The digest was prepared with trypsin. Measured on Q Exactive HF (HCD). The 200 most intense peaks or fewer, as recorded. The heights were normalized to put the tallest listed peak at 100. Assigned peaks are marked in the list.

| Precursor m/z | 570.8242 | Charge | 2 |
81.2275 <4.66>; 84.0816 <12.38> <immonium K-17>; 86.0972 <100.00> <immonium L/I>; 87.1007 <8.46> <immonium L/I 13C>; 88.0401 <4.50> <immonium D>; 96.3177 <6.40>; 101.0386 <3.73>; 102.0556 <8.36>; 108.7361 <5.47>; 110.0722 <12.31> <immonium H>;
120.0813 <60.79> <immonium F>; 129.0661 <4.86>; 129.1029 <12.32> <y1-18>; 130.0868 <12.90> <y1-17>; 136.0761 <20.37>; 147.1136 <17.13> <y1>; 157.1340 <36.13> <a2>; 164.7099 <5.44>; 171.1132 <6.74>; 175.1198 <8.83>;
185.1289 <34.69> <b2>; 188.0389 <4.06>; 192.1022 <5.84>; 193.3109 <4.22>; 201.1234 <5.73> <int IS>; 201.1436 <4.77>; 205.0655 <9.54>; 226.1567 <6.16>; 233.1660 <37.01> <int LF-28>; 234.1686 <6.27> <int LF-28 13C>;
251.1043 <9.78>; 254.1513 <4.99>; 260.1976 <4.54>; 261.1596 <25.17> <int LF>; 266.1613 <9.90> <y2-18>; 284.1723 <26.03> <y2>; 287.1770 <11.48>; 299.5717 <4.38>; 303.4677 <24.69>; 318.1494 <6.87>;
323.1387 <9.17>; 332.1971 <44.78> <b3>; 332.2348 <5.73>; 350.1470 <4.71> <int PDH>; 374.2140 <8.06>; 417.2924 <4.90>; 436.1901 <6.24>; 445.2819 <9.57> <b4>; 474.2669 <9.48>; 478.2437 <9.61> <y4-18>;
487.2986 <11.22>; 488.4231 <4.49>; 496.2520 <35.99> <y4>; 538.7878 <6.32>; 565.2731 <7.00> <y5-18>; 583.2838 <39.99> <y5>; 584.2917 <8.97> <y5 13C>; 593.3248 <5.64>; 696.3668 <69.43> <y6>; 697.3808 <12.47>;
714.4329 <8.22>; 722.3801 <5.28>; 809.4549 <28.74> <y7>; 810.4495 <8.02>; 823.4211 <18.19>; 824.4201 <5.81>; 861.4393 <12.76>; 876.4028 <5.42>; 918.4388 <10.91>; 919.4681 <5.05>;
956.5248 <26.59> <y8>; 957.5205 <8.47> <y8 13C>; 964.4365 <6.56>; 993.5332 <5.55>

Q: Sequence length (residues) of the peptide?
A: The peptide is 10 residues long.

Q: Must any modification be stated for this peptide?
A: No, none to report.

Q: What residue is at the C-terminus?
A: Lysine, symbol K.

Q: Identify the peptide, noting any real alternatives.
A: ALFIISPDHK (99%)